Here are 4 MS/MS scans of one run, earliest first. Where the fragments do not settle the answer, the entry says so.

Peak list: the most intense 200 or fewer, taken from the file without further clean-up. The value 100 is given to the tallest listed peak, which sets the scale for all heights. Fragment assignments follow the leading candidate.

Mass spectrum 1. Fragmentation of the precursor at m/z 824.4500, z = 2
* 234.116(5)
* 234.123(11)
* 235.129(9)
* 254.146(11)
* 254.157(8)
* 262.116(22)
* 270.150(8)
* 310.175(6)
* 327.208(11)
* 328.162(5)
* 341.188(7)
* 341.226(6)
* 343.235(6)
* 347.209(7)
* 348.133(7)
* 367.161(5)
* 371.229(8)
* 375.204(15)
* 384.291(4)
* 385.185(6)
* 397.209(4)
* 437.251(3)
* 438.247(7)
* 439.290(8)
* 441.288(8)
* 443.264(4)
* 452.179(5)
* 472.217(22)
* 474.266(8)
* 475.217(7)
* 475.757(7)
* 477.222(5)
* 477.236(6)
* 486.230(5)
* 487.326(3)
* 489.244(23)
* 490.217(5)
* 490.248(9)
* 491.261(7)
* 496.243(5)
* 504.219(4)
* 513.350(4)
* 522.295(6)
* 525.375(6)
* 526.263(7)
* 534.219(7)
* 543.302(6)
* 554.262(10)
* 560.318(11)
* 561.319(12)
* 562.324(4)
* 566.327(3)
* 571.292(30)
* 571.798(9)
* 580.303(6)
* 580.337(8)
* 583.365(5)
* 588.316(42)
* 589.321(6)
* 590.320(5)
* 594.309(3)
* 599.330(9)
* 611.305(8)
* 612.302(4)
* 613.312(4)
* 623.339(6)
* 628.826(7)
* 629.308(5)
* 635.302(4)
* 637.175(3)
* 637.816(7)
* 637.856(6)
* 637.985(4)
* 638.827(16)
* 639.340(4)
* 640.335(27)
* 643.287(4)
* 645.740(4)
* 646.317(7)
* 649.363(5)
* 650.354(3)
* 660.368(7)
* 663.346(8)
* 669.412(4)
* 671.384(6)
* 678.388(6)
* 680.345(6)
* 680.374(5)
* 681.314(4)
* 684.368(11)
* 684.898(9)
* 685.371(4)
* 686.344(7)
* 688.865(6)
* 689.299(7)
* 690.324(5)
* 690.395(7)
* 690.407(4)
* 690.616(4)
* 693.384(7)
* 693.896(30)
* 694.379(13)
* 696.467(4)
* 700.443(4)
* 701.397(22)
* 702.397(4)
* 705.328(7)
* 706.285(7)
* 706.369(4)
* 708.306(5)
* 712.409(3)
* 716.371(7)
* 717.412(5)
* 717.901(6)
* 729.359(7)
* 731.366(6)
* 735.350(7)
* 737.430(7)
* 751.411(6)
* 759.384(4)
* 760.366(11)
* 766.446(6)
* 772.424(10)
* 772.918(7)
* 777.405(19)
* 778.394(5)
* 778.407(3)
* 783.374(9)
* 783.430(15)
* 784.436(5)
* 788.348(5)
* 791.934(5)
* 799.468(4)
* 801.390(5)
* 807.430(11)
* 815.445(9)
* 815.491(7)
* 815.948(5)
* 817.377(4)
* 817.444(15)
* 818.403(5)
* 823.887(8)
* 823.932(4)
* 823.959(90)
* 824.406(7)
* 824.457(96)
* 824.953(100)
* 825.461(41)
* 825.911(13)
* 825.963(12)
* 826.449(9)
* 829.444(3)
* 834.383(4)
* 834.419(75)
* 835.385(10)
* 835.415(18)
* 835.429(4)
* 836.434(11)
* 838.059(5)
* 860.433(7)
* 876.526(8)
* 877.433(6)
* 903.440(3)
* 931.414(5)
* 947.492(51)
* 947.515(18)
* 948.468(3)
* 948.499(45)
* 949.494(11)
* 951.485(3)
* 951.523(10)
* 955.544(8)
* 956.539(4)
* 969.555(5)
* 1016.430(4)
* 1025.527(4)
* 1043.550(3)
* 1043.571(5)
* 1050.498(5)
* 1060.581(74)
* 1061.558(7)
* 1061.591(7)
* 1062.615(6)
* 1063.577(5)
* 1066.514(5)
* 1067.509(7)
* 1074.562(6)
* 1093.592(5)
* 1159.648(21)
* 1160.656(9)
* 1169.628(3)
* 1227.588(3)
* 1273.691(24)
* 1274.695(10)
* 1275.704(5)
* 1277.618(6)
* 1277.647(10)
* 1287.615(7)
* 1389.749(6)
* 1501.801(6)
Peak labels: 663.346 = y5; 777.405 = y6 +N; 834.419 = y7 +G; 947.492 = y8 +L; 1060.581 = y9 +L; 1159.648 = y10 +V; 580.337 = y10++; 1273.691 = y11 +N; 693.896 = y12++ +I; 262.116 = b2 +NF; 375.204 = b3 +I; 489.244 = b4 +N; 588.316 = b5 +V; 701.397 = b6 +L; 650.354 = b11++; 1501.801 = b13 +AM; 646.317 = y5-NH3; 759.384 = y6-H2O; 760.366 = y6-NH3; 817.377 = y7-NH3; 1043.550 = y9-NH3; 628.826 = y11-NH3++; 684.898 = y12-H2O++; 472.217 = b4-NH3; 571.292 = b5-NH3; 684.368 = b6-NH3; 234.123 = a2; 347.209 = a3; 560.318 = a5; 815.445 = parent-H2O++; 486.230 = int(GNK(cam)E); 490.248 = b4 isotope; 589.321 = b5 isotope; 685.371 = b6-NH3 isotope; 702.397 = b6 isotope; 778.407 = y6 isotope; 815.948 = parent-H2O++ isotope; 835.429 = y7 isotope; 948.499 = y8 isotope; 949.494 = y8 2nd isotope; 1061.591 = y9 isotope; 1160.656 = y10 isotope; 1274.695 = y11 isotope; 1275.704 = y11 2nd isotope
Best candidate: NFINVLLGNK(cam)EAMK (0.60); alternatively anything else (0.40)

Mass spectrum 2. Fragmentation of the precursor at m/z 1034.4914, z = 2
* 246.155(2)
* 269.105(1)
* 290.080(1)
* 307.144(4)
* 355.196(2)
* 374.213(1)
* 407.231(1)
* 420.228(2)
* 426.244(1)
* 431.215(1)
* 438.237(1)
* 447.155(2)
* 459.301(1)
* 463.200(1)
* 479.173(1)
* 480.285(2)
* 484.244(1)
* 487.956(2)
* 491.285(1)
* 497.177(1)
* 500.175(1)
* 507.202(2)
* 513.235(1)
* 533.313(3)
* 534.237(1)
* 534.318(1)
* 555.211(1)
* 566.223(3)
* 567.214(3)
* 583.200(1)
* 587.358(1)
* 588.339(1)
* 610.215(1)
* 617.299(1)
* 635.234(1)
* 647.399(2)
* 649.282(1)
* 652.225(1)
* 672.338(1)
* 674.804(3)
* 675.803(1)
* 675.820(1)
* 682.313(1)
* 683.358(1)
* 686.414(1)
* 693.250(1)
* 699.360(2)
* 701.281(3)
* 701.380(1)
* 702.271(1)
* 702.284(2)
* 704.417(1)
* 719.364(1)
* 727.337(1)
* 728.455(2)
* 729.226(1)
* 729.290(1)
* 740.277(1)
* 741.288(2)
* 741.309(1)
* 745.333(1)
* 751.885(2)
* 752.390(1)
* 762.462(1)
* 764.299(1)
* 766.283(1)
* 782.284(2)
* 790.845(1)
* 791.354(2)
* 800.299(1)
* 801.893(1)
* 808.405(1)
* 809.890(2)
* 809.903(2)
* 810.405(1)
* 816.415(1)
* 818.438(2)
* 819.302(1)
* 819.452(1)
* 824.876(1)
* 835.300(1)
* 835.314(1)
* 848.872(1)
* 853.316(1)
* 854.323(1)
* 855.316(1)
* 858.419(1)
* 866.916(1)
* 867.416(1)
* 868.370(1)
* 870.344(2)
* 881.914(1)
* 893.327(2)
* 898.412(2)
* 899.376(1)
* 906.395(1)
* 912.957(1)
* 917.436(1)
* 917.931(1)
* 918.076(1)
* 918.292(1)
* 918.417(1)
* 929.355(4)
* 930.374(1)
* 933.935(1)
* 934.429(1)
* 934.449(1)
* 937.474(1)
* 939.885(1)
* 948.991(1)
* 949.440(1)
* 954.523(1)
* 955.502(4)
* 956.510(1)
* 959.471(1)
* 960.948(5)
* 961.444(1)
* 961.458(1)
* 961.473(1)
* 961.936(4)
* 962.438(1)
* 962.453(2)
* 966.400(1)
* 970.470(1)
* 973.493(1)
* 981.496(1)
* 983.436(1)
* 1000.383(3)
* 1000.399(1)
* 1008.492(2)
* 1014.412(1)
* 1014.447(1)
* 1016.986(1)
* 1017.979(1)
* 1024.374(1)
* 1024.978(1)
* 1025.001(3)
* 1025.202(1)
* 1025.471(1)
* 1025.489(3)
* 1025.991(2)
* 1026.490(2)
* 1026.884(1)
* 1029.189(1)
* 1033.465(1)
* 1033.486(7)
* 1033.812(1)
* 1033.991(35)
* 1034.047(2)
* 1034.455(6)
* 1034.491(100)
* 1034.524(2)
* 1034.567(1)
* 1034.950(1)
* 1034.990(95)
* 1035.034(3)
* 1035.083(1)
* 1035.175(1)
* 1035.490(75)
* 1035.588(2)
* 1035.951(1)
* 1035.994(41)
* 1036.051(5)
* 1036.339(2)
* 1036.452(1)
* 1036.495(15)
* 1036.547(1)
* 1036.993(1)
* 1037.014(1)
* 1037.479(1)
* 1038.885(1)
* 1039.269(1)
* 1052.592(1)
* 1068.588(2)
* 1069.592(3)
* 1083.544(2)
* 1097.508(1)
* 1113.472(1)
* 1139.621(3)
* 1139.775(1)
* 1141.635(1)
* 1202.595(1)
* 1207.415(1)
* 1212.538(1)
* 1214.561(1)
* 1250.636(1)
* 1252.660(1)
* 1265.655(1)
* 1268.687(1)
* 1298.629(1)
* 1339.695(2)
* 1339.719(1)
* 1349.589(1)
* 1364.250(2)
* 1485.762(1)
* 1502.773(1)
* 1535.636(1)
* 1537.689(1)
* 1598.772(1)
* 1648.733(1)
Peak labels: none
Best candidate: no peptide assigned

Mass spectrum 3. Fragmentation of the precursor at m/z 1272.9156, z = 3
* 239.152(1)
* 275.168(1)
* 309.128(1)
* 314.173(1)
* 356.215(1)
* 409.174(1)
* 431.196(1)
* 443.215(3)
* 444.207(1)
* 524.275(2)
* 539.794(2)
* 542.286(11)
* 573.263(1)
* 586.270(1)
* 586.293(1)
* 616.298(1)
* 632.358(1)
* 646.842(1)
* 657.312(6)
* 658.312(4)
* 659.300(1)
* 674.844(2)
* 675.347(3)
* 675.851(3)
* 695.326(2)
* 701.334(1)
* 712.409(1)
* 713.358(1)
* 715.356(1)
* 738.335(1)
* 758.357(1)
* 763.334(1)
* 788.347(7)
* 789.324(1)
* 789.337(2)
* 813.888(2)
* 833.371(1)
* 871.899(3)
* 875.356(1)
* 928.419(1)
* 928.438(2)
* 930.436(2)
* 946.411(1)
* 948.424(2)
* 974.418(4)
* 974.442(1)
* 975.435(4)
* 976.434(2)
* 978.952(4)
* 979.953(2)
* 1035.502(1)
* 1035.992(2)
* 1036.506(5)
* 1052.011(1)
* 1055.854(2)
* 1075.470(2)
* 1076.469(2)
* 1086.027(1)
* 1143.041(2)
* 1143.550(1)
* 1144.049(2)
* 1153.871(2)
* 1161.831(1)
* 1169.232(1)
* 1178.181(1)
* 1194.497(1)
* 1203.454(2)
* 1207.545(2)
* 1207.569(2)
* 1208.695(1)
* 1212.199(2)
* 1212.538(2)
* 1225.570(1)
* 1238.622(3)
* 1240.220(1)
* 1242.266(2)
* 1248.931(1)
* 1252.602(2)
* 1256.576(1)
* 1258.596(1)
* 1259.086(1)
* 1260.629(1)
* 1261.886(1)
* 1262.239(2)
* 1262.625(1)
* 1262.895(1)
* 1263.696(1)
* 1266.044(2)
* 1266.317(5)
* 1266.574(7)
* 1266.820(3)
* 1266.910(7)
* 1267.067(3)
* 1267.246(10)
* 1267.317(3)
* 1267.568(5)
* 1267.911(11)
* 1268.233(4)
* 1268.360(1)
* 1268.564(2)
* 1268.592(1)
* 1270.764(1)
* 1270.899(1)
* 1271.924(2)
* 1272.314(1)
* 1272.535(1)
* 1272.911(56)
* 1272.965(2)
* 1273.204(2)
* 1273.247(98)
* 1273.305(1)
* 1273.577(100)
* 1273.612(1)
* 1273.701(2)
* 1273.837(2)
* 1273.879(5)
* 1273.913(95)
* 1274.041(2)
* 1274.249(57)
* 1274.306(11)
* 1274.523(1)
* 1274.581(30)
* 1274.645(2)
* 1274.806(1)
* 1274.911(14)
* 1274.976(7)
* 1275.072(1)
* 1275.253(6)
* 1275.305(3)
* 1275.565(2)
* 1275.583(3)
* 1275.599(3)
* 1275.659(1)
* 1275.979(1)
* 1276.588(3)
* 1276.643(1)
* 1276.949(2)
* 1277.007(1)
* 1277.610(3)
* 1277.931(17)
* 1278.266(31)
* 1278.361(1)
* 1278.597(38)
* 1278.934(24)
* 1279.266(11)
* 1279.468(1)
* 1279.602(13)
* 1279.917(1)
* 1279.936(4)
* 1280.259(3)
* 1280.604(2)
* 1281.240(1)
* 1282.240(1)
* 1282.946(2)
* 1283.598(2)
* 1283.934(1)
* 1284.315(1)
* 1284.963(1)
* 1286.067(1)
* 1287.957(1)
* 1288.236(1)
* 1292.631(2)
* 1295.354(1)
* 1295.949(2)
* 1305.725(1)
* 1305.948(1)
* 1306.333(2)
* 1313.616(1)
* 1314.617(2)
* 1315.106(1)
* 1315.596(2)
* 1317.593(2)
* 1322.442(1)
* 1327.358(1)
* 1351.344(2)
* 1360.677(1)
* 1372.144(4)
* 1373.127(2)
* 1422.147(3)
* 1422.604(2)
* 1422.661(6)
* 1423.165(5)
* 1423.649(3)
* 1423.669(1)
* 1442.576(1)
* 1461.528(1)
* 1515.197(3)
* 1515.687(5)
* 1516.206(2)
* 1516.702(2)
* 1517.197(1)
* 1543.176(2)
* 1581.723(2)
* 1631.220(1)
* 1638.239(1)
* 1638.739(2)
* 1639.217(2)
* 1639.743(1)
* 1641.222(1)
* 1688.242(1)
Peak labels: 275.168 = y2 +QK; 674.844 = y12++; 813.888 = y14++ +DY; 928.419 = y16++ +ND; 978.952 = y17++ +T; 1035.502 = y18++ +L; 1086.027 = y19++ +T; 1143.041 = y20++ +N; 1207.569 = y21++ +E; 1314.617 = y23++ +DV; 1372.144 = y24++ +N(deam); 542.286 = b5; 657.312 = b6 +D; 788.347 = b7 +M; 974.418 = b8 +W; 712.409 = y6-NH3; 524.275 = b5-H2O; 1266.574 = parent-H2O+++; 444.207 = int(VENT); 658.312 = b6 isotope; 675.347 = y12++ isotope; 675.851 = y12++ 2nd isotope; 1143.550 = y20++ isotope; 1144.049 = y20++ 2nd isotope; 1266.910 = parent-H2O+++ isotope; 1267.246 = parent-H2O+++ 2nd isotope
Best candidate: GLEEIDMWVN(deam)DVENTLTNDDYGKDMTSVQNLQK at M+1 (0.80); alternatively GLEEIDMWVNDVENTLTNDDYGKDMTSVQNLQK at M+2 (0.05)
Either deamidation, or the instrument picked a heavier isotope.

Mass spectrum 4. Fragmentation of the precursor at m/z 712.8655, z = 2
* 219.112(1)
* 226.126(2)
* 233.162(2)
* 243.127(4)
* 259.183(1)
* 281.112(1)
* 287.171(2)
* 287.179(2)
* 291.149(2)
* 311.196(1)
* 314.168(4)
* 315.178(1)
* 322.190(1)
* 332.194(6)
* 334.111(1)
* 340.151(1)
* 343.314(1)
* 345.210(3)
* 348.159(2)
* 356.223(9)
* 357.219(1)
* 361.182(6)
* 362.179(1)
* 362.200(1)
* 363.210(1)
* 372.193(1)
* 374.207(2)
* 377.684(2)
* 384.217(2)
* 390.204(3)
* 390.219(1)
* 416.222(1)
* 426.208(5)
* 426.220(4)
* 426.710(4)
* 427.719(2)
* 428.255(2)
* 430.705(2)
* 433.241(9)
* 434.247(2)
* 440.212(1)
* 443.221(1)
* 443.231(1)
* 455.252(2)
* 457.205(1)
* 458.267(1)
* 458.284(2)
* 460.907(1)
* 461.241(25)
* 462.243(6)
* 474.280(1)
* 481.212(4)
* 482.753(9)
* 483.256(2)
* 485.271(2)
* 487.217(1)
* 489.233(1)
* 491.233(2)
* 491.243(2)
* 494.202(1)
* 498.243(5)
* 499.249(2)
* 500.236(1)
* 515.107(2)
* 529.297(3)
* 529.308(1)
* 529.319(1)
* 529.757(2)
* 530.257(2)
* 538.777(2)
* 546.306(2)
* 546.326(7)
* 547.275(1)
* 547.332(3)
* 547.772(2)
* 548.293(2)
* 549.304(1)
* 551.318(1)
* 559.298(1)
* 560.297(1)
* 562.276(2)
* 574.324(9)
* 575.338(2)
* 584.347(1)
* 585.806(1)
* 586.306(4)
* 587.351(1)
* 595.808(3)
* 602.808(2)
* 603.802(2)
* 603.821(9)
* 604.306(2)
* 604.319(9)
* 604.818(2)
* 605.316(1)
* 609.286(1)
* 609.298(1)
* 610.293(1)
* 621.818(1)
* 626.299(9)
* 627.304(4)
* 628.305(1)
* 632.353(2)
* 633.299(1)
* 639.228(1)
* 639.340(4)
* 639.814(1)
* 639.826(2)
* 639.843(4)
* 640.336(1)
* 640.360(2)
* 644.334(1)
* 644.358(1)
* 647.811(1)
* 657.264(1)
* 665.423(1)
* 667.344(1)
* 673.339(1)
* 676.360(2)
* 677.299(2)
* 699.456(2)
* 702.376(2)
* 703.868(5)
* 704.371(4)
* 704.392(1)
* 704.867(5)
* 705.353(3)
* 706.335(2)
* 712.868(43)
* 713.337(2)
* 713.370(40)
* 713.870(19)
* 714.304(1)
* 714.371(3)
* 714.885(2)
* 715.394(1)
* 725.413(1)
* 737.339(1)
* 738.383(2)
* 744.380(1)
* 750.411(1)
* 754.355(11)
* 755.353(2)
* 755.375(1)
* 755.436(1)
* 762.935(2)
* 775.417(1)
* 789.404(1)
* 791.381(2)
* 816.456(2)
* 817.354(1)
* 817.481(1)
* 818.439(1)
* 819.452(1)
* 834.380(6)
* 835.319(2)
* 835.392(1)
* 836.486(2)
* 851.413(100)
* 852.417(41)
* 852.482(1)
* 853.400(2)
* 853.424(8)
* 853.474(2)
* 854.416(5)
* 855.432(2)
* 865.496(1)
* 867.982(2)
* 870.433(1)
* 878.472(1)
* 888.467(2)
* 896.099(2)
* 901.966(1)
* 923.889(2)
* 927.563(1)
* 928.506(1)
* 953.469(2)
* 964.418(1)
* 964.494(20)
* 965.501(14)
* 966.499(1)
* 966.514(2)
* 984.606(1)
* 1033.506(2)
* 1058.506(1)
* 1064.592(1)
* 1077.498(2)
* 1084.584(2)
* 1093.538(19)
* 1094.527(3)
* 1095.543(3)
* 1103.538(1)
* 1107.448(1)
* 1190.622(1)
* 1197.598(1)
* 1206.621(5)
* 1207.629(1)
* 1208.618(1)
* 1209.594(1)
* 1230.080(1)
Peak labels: 361.182 = y3 +ADR; 498.243 = y4 +H; 626.299 = y5 +Q; 754.355 = y6 +Q; 377.684 = y6++; 851.413 = y7 +P; 426.208 = y7++; 964.494 = y8 +L; 482.753 = y8++; 1093.538 = y9 +E; 547.275 = y9++; 1206.621 = y10 +L; 603.821 = y10++; 639.340 = y11++ +A; 219.112 = b2 +FA; 332.194 = b3 +L; 461.241 = b4 +E; 574.324 = b5 +L; 481.212 = y4-NH3; 737.339 = y6-NH3; 834.380 = y7-NH3; 443.221 = b4-H2O; 559.298 = b10-H2O++; 433.241 = a4; 546.326 = a5; 703.868 = parent-H2O++; 712.868 = parent++; 491.233 = int(PQQH); 562.276 = int(PQQHA); 677.299 = int(PQQHAD); 426.710 = y7++ isotope; 434.247 = a4 isotope; 462.243 = b4 isotope; 483.256 = y8++ isotope; 499.249 = y4 isotope; 547.332 = a5 isotope; 547.772 = y9++ isotope; 604.319 = y10++ isotope; 604.818 = y10++ 2nd isotope; 605.316 = y10++ 3rd isotope; 627.304 = y5 isotope; 628.305 = y5 2nd isotope; 639.843 = y11++ isotope; 704.371 = parent-H2O++ isotope; 704.867 = parent-H2O++ 2nd isotope; 713.370 = parent++ isotope; 713.870 = parent++ 2nd isotope; 714.371 = parent++ 3rd isotope; 755.353 = y6 isotope; 852.417 = y7 isotope; 853.424 = y7 2nd isotope; 965.501 = y8 isotope; 966.499 = y8 2nd isotope; 1207.629 = y10 isotope
Best candidate: FALELPQQHADR (0.99)
Error: -3.1 ppm
Cleavages seen: 9 of 11
Order not shown by the fragments: A10-R12

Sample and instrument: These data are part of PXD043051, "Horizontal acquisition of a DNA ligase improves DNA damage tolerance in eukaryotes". Material from Adineta vaga was analysed. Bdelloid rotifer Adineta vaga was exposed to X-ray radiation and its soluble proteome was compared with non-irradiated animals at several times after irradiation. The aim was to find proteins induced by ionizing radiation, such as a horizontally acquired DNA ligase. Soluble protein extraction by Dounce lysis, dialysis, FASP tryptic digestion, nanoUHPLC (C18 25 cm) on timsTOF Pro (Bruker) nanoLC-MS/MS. For digestion, trypsin was used. Measured on timsTOF Pro.